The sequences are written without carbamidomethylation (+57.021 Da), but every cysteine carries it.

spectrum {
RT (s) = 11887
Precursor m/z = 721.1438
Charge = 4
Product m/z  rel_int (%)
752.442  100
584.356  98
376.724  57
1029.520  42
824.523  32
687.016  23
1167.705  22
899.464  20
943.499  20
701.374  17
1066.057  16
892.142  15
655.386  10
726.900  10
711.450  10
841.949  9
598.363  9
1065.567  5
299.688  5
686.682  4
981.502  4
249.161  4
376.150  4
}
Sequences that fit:
1. KIGLELGLPYDMVYRHPFPGPGLGVR (45%)
2. KLGLELGLPYDMVYRHPFPGPGLGVR (45%)
Identified fragments under the best match:
mz,ion
299.688,y6++
376.150,int PYD
376.724,y8++
598.363,y6
655.386,y7
686.682,y18+++
711.450,b7
726.900,y13++
752.442,y8
824.523,b8
841.949,y15++
899.464,y16++
943.499,b16++
1029.520,y18++
1065.567,b18++

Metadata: The sample was taken from Pseudomonas putida KT2440. Recorded for this sample: strain: PaW85 (KT2440 isogenic); material: whole cells; genotype: truA deletion; medium: M9 glucose + casamino acids; time: mid-log phase. Peptides were generated by digestion with trypsin. Acquisition instrument: LTQ Orbitrap XL.